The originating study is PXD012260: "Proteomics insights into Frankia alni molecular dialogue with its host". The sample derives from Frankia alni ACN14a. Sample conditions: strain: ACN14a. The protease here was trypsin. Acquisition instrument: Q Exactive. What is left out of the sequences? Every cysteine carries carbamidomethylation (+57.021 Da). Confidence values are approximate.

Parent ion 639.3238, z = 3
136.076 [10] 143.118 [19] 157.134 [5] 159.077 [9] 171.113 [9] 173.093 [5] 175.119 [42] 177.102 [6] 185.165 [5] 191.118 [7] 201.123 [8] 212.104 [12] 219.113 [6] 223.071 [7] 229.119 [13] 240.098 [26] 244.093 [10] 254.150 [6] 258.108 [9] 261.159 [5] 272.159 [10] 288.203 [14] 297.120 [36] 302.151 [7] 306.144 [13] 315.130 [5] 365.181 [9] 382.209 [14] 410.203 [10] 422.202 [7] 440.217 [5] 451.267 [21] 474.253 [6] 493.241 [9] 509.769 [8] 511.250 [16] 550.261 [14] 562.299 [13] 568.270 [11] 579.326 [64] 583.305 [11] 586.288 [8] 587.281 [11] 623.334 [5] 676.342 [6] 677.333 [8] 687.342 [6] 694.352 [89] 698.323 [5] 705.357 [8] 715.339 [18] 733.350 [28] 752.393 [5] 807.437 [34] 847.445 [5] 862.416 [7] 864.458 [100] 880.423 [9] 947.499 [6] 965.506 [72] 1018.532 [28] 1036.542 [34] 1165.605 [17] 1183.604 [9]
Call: EQGLTGFFATGLDQYLR (prob. 0.99)
PTMs: none
Elemental formula: C87H130N22O27
Share of listed intensity explained: 86%
Backbone bonds with an ion: 13 of 16
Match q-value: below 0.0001
Residues the ladder does not order: E1-Q2, L4-G6
Assigned peaks: 864.46 [y7], 694.35 [y5], 965.51 [y8], 579.33 [y4], 175.12 [y1], 297.12 [b3-H2O], 807.44 [y6], 1036.54 [y9], 733.35 [b7], 1018.53 [y9-H2O], 240.10 [b2-H2O], 451.27 [y3], 143.12 [int(GL-CO)], 715.34 [b7-H2O], 1165.61 [y10-H2O], 511.25 [b5-H2O], 288.20 [y2], 229.12 [int(LD)], 306.14 [int(TGF)], 562.30 [y4-NH3], 568.27 [b6-H2O], 583.31 [y10-H2O 2+], 136.08 [Y immonium], 244.09 [int(DQ)], 272.16 [int(GLT)], 410.20 [b4-H2O], 258.11 [b2], 880.42 [b8], 159.08 [int(TG)], 1183.60 [y10], 171.11 [int(GL)], 705.36 [a7], 509.77 [y9-H2O 2+], 201.12 [int(LD-CO)], 586.29 [b6], 862.42 [b8-H2O], 191.12 [int(FA-CO)], 254.15 [int(GLT-H2O)], 676.34 [y5-H2O], 474.25 [y8-H2O 2+], 219.11 [int(FA)], 947.50 [y8-H2O], 315.13 [b3], 173.09 [int(AT)]